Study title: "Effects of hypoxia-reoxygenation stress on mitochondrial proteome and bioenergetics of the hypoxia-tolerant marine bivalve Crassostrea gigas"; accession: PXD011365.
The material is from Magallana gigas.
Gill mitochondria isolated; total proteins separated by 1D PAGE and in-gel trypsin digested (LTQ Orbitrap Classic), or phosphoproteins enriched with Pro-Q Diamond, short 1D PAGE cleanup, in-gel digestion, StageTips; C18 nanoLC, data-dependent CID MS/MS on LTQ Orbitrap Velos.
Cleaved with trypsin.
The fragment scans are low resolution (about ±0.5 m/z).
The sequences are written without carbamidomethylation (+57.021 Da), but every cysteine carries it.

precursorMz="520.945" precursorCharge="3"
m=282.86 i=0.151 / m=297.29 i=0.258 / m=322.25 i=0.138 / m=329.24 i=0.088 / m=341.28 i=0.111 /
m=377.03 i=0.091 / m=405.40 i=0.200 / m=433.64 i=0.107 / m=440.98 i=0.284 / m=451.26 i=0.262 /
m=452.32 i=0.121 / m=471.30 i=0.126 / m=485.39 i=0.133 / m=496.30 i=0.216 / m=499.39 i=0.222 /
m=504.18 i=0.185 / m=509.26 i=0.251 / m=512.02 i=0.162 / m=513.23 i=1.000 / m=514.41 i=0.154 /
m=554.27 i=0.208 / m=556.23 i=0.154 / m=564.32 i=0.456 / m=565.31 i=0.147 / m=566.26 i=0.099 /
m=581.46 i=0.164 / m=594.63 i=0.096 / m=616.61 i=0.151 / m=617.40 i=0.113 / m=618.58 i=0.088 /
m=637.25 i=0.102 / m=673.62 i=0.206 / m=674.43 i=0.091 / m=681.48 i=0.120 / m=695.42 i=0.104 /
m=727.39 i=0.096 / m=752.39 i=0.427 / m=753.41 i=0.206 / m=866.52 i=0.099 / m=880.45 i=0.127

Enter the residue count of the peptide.
Peptide length = 14 residues.

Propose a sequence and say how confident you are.
SQIAIPAQGMIEFR
Probability correct: 0.99

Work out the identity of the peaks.
282.86 y4^2 | 322.25 y2 | 329.24 b3 | 341.28 b7^2 | 405.40 b8^2 | 440.98 y7^2 | 451.26 y3 | 496.30 b5-NH3 | 499.39 b10^2 | 513.23 b5 | 514.41 b5 iso1 | 564.32 y4 | 565.31 y4 iso1 | 581.46 y10^2 | 673.62 y12^2 | 681.48 b7 | 695.42 y5 | 752.39 y6 | 753.41 y6 iso1 | 866.52 b9 | 880.45 y7

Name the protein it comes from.
Transcriptional activator protein Pur-alpha (CGI_10018991, K1RWS2), residues 135 to 148.

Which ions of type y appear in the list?
y2, y3, y4, y5, y6, y7, y10 and y12.

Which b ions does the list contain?
b3, b5, b7, b8, b9 and b10.